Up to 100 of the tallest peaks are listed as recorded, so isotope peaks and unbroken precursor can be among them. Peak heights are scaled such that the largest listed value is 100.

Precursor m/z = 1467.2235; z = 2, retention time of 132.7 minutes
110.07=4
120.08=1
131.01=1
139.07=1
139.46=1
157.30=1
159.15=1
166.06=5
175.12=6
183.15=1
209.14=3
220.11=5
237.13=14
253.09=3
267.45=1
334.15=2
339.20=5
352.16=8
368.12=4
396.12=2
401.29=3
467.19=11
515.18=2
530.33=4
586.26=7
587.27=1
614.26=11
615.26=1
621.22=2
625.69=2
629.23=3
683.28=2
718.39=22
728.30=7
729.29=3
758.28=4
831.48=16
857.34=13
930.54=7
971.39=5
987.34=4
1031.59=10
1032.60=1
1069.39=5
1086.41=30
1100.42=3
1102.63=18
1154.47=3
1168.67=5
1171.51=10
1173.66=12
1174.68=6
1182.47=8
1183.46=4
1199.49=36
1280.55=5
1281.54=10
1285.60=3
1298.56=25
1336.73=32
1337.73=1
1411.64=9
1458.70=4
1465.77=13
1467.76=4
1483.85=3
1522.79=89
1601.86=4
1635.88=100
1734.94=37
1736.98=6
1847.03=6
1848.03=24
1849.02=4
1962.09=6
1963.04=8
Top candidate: VHDDFNENDLVLGEYAATVIGMEILR
Estimated probability: 99%
Mods: none | Chemical formula: C129H201N33O43S | Intensity explained: 85% | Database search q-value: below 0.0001 | Protein's organism: Staphylococcus aureus
Assigned peaks:
175.12 y1
401.29 y3
530.33 y4
718.39 y6
831.48 y7
930.54 y8
1031.59 y9
1102.63 y10
1173.66 y11
1336.73 y12
1522.79 y14
1635.88 y15
1734.94 y16
1848.03 y17
1963.04 y18
237.13 b2
352.16 b3
467.19 b4
614.26 b5
728.30 b6
857.34 b7
971.39 b8
1086.41 b9
1199.49 b10
1298.56 b11
1411.64 b12
334.15 b3-H2O
1069.39 b9-NH3
1182.47 b10-NH3
1280.55 b11-H2O
1281.54 b11-NH3
209.14 a2
586.26 a5
1171.51 a10
1458.70 prec-NH3++
253.09 internal HD
368.12 internal HDD
110.07 imm H
120.08 imm F
587.27 a5 13C
615.26 b5 13C
1032.60 y9 13C
1174.68 y11 13C
1337.73 y12 13C

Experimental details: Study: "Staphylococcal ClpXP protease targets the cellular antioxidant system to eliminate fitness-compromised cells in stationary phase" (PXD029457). Sample from Staphylococcus aureus. The digestion used trypsin. The mass spectrometer used for acquisition was Orbitrap Fusion Lumos.